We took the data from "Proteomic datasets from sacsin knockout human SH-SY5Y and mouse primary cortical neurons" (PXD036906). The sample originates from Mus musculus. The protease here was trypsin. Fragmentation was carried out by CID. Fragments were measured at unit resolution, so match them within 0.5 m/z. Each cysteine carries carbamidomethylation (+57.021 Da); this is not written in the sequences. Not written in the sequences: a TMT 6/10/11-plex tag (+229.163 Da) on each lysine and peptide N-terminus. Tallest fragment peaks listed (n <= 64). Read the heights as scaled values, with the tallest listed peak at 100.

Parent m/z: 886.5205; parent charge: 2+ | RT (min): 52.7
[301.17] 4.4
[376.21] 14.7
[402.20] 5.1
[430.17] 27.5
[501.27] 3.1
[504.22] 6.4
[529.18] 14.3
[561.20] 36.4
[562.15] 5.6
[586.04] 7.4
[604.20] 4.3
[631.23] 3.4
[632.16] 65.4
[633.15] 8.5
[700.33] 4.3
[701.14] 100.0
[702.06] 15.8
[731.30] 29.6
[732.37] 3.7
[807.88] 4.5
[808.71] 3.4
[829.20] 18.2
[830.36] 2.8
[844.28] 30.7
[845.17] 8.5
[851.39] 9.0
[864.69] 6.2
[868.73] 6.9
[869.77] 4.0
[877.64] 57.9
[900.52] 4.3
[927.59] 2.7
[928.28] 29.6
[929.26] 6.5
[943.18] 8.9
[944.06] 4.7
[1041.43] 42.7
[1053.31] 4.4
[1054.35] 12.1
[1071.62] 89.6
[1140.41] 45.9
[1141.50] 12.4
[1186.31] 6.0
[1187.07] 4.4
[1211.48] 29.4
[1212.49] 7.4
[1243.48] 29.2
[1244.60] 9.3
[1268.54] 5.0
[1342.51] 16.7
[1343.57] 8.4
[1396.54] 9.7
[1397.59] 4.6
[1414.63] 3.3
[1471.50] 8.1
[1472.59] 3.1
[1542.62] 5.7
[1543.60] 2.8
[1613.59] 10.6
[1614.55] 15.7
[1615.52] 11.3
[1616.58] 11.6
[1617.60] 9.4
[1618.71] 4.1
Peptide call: AEVGDQVLVAGQK [0.99]
Molecular formula: C72[13C]8H136N18[15N]2O24
Calculated mass: 1771.0245 Da
Bonds covered: 12 of 12
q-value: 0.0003
Source protein: CAP-Gly domain-containing linker protein 3 (Clip3, B9EHT4)
Residues: 416-428
Precursor neutral mass: 1771.026 Da
Fragment assignments: 301.17 [b1], 376.21 [y1], 430.17 [b2], 504.22 [y2], 529.18 [b3], 561.20 [y3], 562.15 [y3 iso1], 586.04 [b4], 632.16 [y4], 633.15 [y4 iso1], 701.14 [b5], 702.06 [b5 iso1], 731.30 [y5], 732.37 [y5 iso1], 829.20 [b6], 830.36 [b6 iso1], 844.28 [y6], 845.17 [y6 iso1], 877.64 [precursor-H2O++], 928.28 [b7], 929.26 [b7 iso1], 1041.43 [b8], 1054.35 [y8-NH3], 1071.62 [y8], 1140.41 [b9], 1141.50 [b9 iso1], 1211.48 [b10], 1212.49 [b10 iso1], 1243.48 [y10], 1244.60 [y10 iso1], 1268.54 [b11], 1342.51 [y11], 1343.57 [y11 iso1], 1396.54 [b12], 1397.59 [b12 iso1], 1471.50 [y12], 1472.59 [y12 iso1]